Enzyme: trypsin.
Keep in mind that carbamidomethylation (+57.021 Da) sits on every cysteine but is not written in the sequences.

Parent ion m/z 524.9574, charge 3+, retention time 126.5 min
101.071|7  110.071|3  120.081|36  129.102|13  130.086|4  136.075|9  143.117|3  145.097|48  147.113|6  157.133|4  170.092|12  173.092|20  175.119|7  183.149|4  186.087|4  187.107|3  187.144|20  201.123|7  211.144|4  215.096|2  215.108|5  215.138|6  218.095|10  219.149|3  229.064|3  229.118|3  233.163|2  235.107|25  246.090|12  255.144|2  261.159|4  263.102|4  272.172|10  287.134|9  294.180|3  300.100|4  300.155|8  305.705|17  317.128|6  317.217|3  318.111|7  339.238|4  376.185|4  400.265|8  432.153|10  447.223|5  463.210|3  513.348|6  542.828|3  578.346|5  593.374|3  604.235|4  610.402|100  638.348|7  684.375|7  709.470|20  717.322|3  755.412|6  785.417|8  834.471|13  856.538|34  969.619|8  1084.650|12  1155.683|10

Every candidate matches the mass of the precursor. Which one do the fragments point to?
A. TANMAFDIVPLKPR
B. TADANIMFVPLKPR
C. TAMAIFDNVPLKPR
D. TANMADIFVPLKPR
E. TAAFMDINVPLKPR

Best fit: D

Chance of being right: 99%
Matched peaks: [(175.12, "y1"), (272.17, "y2"), (400.27, "y3"), (513.35, "y4"), (610.40, "y5"), (305.71, "y5++"), (709.47, "y6"), (856.54, "y7"), (969.62, "y8"), (1084.65, "y9"), (542.83, "y9++"), (1155.68, "y10"), (578.35, "y10++"), (173.09, "b2"), (287.13, "b3"), (604.24, "b6"), (717.32, "b7"), (255.14, "y2-NH3"), (593.37, "y5-NH3"), (145.10, "a2"), (183.15, "int PL-CO"), (186.09, "int AN"), (201.12, "int DI-CO"), (211.14, "int PL"), (218.10, "int NM-CO"), (229.12, "int DI"), (233.16, "int IF-CO"), (246.09, "int NM"), (261.16, "int IF"), (300.16, "int ADI"), (317.13, "int ANM"), (318.11, "int MAD"), (339.24, "int PLK"), (376.19, "int DIF"), (432.15, "int NMAD"), (447.22, "int ADIF"), (120.08, "imm(F)")]